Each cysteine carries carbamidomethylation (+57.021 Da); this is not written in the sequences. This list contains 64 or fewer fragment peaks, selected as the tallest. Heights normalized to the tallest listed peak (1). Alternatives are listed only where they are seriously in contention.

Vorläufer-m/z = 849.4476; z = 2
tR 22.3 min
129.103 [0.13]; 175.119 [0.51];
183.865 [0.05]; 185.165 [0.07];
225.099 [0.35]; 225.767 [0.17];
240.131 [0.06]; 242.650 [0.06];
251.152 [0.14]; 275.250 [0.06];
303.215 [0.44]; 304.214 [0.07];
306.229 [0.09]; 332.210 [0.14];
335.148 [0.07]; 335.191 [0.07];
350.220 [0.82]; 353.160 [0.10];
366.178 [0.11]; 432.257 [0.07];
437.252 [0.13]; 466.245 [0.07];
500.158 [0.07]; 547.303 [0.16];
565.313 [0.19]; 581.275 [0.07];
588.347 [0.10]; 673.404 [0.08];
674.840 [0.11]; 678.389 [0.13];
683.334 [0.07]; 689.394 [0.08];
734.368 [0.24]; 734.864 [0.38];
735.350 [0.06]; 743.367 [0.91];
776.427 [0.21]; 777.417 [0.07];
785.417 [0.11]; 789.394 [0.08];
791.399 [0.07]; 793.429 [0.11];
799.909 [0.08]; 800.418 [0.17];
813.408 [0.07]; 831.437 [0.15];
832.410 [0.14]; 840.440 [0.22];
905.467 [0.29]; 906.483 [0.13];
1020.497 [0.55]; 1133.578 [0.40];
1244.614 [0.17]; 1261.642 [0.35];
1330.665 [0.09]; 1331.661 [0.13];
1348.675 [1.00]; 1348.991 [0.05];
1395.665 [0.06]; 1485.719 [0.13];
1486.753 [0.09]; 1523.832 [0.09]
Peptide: VLHSQIDESTGVEKR (0.99)
Modifications: none | Share of listed intensity explained: 79% | Cleavages seen: 13 of 14 | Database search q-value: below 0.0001 | Precursor neutral mass: 1696.881 Da | Order not fixed by the main ion series: G11-V12
Annotation: y1 at 175.12; a2 at 185.17; int. HS at 225.10; int. LH at 251.15; y2 at 303.22; b3-H2O at 332.21; int. HSQ-H2O at 335.15; b3 at 350.22; int. HSQ at 353.16; y3 at 432.26; b4 at 437.25; b5-H2O at 547.30; b5 at 565.31; y5 at 588.35; y12 2+ at 674.84; b6 at 678.39; y6 at 689.39; y13-H2O 2+ at 734.37; y13-NH3 2+ at 734.86; y13 2+ at 743.37; y7 at 776.43; y14-NH3 2+ at 791.40; b7 at 793.43; y14 2+ at 799.91; precursor-H2O 2+ at 840.44; y8 at 905.47; y9 at 1020.50; y10 at 1133.58; y11-NH3 at 1244.61; y11 at 1261.64; y12-H2O at 1330.67; y12-NH3 at 1331.66; y12 at 1348.68; b13 at 1395.67; y13 at 1485.72

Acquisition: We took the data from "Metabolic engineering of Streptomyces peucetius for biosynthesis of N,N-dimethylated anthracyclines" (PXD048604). The sample originates from Streptomyces peucetius subsp. caesius. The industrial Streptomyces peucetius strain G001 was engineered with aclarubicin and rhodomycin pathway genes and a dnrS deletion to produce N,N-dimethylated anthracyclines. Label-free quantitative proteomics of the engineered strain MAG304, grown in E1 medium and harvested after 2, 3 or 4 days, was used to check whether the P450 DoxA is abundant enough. Enzyme: trypsin. Instrument: Q Exactive HF (fragmentation by HCD).